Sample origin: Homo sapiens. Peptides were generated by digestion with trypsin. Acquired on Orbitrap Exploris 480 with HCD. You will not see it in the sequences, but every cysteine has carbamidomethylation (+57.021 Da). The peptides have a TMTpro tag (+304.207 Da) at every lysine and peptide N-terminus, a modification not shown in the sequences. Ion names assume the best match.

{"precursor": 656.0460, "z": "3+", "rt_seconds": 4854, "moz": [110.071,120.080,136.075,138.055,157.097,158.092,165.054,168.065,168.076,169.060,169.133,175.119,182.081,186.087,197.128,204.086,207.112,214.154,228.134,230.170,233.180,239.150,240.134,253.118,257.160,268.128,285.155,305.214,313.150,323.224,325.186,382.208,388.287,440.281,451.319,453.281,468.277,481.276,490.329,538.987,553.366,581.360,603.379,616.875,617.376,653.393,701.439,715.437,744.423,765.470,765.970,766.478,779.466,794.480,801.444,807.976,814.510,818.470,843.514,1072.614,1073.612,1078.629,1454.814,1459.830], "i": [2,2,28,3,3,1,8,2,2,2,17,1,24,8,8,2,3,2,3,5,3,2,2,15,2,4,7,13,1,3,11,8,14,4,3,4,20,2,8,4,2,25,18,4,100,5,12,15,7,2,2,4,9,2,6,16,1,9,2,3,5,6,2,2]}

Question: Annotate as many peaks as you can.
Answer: 136.075 (Imm-Y), 157.097 (int. GV), 158.092 (int. QG-CO), 169.133 (int. PV-CO), 182.081 (y1), 186.087 (int. QG), 197.128 (int. PV), 228.134 (int. VQ), 253.118 (y2), 285.155 (int. VQG), 305.214 (intact tag), 325.186 (int. PVQ), 382.208 (int. PVQG), 440.281 (a1), 468.277 (b1), 481.276 (int. PVQGV), 490.329 (int. GK), 553.366 (a2), 581.360 (b2), 617.376 (b5++), 653.393 (int. YGK), 715.437 (b7++), 744.423 (b3), 766.478 (int. IYGK), 779.466 (b8++), 801.444 (b4), 807.976 (b9++)

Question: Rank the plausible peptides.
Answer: YIYGKPVQGVAY (0.99)

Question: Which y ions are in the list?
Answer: y1 and y2.

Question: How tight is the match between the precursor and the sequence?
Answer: -3.0 ppm, based on a calculated m/z of 656.0480.